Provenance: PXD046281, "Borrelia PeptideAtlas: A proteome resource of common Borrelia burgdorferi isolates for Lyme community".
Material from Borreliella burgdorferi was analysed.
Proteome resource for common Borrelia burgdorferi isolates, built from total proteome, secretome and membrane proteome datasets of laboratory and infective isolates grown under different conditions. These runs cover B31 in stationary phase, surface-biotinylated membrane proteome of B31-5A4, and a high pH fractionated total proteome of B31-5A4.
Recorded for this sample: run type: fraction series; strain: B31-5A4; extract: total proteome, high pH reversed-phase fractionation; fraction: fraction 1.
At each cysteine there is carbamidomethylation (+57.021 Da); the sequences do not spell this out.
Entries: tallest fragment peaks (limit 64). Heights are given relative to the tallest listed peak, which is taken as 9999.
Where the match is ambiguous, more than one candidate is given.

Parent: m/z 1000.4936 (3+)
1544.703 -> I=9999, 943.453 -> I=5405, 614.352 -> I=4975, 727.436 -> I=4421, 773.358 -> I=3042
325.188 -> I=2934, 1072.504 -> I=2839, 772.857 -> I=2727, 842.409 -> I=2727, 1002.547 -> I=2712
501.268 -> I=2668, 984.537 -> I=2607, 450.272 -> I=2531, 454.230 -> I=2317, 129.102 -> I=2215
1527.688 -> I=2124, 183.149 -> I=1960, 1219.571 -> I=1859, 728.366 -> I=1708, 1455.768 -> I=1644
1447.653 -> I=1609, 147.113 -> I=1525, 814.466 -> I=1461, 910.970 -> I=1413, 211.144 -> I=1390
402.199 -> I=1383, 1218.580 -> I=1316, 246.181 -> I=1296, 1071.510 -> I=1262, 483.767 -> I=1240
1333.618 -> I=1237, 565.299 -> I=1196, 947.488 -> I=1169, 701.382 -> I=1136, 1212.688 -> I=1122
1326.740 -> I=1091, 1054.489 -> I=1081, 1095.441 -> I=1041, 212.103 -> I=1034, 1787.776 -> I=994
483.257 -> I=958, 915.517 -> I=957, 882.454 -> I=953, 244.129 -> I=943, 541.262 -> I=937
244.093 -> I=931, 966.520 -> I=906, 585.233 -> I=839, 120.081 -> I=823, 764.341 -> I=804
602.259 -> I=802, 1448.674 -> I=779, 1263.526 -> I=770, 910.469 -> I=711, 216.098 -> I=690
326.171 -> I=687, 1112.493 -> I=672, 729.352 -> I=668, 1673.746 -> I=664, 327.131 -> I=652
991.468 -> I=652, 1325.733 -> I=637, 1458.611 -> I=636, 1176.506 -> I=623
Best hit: TGDKVIISTSPINEPNN[Deamidated]FQTNYDGFVK 0.70; else TGDKVIISTSPINEPNNFQ[Deamidated]TNYDGFVK 0.20; else TGDKVIISTSPINEPN[Deamidated]NFQTNYDGFVK 0.10
Positional isomers that this scan does not fully resolve.
Assignments, assuming the first:
1544.703,y(13)
943.453,y(8)
614.352,b(6)
727.436,b(7)
773.358,y(13)++ isotope
325.188,internal-PIN
772.857,y(13)++
842.409,y(7)
1002.547,b(10)
501.268,b(5)
984.537,b(10)-H2O
450.272,y(4)
454.230,internal-PINE
129.102,y(1)-H2O
1527.688,y(13)-NH3
183.149,internal-PI-CO
1219.571,y(10) isotope
728.366,y(6)
1455.768,b(14)
1447.653,y(12)
147.113,y(1)
814.466,b(8)
211.144,internal-PI
402.199,b(4)
1218.580,y(10)
246.181,y(2)
1071.510,y(9)
1333.618,y(11)
565.299,y(5)
1212.688,b(12)
1326.740,b(13)
1054.489,y(9)-NH3
212.103,internal-PN
1787.776,y(15)
483.257,b(5)-H2O
915.517,b(9)
882.454,b(17)-H2O++
244.129,internal-DK
244.093,internal-NE
120.081,immonium F
764.341,y(13)-NH3++
602.259,internal-PNN[Deamidated]FQ
1448.674,y(12) isotope
216.098,internal-TN
1673.746,y(14)
327.131,internal-PNN[Deamidated]